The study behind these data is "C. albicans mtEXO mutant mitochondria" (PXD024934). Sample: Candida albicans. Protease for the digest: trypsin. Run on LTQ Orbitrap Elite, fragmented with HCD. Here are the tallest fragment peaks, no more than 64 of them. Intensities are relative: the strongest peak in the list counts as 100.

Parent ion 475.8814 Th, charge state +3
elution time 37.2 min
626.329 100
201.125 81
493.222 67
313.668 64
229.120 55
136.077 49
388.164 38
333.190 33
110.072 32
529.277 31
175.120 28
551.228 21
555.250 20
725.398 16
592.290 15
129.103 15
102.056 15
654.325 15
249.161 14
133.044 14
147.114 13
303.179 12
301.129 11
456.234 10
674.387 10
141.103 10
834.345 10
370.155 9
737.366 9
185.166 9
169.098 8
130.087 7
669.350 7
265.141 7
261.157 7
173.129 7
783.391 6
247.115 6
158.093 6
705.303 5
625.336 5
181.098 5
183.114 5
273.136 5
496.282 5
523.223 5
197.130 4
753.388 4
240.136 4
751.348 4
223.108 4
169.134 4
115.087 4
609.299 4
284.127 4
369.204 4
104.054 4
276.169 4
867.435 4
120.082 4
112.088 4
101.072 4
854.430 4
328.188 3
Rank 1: SYHYPGEVC(cam)GTR
Match confidence: almost certain
Formula: C61H88N18O20S; Monoisotopic mass: 1424.6143 Da; Precursor error: +5.7 ppm; Explained intensity: 37%; Bond coverage: 8 of 11; Observed mass: 1424.622 Da
Fragment assignments:
626.329 100 = none
201.125 81 = none
493.222 67 = y4
313.668 64 = none
229.120 55 = none
136.077 49 = imm. Y
388.164 38 = b3
333.190 33 = y3
110.072 32 = imm. H
529.277 31 = none
175.120 28 = y1
551.228 21 = b4
555.250 20 = none
725.398 16 = none
592.290 15 = y5
129.103 15 = none
102.056 15 = imm. E
654.325 15 = none
249.161 14 = none
133.044 14 = imm. C(cam)
147.114 13 = none
303.179 12 = none
301.129 11 = none
456.234 10 = none
674.387 10 = none
141.103 10 = none
834.345 10 = b7
370.155 9 = b3-H2O
737.366 9 = none
185.166 9 = none
169.098 8 = none
130.087 7 = none
669.350 7 = none
265.141 7 = none
261.157 7 = none
173.129 7 = none
783.391 6 = none
247.115 6 = y4(2+)
158.093 6 = y1-NH3
705.303 5 = b6
625.336 5 = none
181.098 5 = none
183.114 5 = none
273.136 5 = none
496.282 5 = none
523.223 5 = none
197.130 4 = none
753.388 4 = none
240.136 4 = none
751.348 4 = none
223.108 4 = a2
169.134 4 = none
115.087 4 = none
609.299 4 = none
284.127 4 = internal PGE
369.204 4 = none
104.054 4 = none
276.169 4 = y2
867.435 4 = none
120.082 4 = none
112.088 4 = imm. R-NH3
101.072 4 = none
854.430 4 = none
328.188 3 = none